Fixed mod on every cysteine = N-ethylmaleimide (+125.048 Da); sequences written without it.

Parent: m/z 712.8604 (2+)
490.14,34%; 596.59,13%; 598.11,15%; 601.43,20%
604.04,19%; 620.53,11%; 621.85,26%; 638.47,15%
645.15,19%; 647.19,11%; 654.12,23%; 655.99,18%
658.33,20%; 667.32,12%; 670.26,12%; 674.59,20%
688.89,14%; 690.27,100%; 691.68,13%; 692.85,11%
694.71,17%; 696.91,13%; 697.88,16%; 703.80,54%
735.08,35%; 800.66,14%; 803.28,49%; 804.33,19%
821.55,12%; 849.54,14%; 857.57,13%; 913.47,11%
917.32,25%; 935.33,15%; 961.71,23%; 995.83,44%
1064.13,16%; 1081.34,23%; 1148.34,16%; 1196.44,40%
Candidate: DIDDYLSLETLK
Match confidence: confident, 99%
Runners-up: none in contention
Calculated mass: 1423.7082 Da
Cleavages seen: 6 of 11
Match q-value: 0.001
Measured neutral mass: 1423.706 Da
Interpreted peaks:
690.27: y6
703.80: precursor-H2O^2
803.28: y7
1196.44: y10
735.08: b6
490.14: y4
621.85: b5
917.32: b8-H2O
1081.34: y9
604.04: b5-H2O
804.33: y7 M+1
1064.13: b9
935.33: b8

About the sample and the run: The enzyme used for digestion was trypsin. Setup: Orbitrap Fusion Lumos, CID. MS2 resolution: low (0.5 m/z tolerance).